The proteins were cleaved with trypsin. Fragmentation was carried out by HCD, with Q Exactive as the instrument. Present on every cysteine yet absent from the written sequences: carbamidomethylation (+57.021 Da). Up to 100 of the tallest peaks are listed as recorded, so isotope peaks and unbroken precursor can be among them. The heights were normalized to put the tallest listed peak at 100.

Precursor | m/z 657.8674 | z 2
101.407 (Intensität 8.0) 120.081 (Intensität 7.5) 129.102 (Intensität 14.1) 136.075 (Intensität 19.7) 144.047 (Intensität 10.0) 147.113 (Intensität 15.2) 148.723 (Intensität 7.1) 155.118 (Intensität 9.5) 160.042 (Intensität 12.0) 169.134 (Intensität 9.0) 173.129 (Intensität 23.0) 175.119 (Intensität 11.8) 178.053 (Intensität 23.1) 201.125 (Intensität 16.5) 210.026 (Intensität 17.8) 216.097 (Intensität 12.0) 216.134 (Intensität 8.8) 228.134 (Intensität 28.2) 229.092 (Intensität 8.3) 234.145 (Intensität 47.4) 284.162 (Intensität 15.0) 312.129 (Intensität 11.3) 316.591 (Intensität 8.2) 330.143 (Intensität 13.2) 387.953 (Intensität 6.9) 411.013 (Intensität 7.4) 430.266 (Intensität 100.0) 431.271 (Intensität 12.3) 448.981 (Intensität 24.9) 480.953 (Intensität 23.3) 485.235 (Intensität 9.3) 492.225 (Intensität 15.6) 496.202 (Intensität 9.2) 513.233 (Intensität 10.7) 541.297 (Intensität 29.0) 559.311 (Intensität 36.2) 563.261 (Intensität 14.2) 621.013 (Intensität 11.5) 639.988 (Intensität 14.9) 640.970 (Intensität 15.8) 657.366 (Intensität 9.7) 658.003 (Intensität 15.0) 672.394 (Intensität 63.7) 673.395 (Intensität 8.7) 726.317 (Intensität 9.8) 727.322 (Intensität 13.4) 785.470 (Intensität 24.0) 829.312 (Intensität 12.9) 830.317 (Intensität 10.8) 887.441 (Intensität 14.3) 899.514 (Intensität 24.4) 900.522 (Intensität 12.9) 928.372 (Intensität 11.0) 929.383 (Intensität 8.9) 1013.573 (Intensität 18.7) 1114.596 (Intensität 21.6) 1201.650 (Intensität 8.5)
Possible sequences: {"LSTNNLIEPVSK": "confident"}
Modifications: none | Formula: C57H99N15O20 | Calculated monoisotopic mass: 1313.7191 Da | Error: +0.9 ppm | Share of listed intensity explained: 59% | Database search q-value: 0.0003 | Observed mass: 1313.720 Da
Assignments:
147.11  y1
234.15  y2
430.27  y4
559.31  y5
672.39  y6
785.47  y7
899.51  y8
1013.57  y9
1114.60  y10
1201.65  y11
201.13  b2
129.10  y1-18
216.13  y2-18
541.30  y5-18
284.16  b3-18
513.23  b5-17
173.13  a2
216.10  int. TN
228.13  int. NL
229.09  int. NN
312.13  int. TNN-18
330.14  int. TNN
431.27  y4 M+1
673.40  y6 M+1
900.52  y8 M+1